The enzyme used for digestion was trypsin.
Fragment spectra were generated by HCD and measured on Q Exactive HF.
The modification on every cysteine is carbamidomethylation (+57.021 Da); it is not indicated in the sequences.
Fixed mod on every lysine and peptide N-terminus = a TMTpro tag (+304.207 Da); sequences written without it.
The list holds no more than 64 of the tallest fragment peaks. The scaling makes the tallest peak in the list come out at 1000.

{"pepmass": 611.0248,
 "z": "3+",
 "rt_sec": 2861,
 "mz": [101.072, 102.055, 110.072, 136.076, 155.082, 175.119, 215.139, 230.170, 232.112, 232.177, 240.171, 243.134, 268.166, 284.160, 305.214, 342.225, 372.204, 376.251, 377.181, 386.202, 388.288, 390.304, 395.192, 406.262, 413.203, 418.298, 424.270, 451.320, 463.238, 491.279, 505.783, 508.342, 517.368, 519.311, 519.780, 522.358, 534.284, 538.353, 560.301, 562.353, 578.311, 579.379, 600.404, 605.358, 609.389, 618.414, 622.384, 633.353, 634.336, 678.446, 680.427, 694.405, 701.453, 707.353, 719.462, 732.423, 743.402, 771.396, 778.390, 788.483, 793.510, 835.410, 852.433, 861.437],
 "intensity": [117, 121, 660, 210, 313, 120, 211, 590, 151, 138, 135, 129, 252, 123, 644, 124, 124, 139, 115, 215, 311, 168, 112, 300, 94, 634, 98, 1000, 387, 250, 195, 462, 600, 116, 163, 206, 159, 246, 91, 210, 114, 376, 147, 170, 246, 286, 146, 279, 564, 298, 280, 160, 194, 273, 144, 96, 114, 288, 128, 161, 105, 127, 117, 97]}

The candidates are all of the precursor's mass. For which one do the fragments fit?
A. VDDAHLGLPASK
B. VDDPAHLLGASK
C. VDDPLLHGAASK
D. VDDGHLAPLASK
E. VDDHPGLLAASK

E (VDDHPGLLAASK). Match counts for b and y ions: 5 for A, 5 for B, 6 for C, 5 for D and 11 for E.

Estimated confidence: high
Fragment annotation: [(451.320, "y1"), (538.353, "y2"), (609.389, "y3"), (680.427, "y4"), (793.510, "y5"), (519.311, "b2"), (634.336, "b3"), (771.396, "b4"), (386.202, "b4 2+"), (463.238, "b6 2+"), (519.780, "b7 2+"), (743.402, "a4"), (268.166, "internal PGL"), (110.072, "H immonium"), (305.214, "cleaved tag")]